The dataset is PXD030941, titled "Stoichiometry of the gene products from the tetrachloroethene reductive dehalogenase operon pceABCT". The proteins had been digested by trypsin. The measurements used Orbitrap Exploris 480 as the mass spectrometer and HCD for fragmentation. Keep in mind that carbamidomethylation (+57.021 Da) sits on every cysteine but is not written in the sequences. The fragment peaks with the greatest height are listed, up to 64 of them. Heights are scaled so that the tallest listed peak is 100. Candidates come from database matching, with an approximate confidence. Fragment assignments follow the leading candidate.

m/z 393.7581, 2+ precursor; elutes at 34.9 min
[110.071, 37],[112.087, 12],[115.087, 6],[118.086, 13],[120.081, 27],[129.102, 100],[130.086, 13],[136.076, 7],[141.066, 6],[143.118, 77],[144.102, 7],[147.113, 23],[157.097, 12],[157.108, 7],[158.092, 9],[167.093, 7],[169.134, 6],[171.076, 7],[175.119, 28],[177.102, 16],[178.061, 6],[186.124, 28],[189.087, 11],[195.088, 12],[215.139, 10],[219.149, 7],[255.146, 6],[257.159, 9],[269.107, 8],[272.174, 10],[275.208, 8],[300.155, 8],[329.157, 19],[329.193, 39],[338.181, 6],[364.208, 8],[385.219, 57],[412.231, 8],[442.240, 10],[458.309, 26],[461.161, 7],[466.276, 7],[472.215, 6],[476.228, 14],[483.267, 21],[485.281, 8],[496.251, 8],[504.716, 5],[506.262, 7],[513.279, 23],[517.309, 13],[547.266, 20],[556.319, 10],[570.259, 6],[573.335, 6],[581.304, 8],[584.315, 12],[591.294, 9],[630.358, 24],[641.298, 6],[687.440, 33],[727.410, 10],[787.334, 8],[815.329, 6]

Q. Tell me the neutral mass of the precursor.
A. Applying (m/z − 1.00728) × 2 yields 785.502 Da.

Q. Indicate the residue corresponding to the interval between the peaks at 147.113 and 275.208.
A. The gap comes to 128.095. The residue that fits is lysine (K), residue mass 128.095.

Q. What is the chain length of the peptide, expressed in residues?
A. Residues: 7.

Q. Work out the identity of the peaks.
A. 147.113: y1, 275.208: y2, 687.440: y6, 157.097: b2, 130.086: y1-NH3, 129.102: a2

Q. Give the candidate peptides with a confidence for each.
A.
1) VGEIIKK - 90%

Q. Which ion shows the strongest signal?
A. The signal at m/z 129.102 is annotated a2: the first 2 residues (VG), charge 1+, minus CO.

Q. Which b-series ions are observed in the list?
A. b2.

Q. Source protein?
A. TetR family transcriptional regulator (GQ588_13215, A0A857DJK4), residues 124 to 130.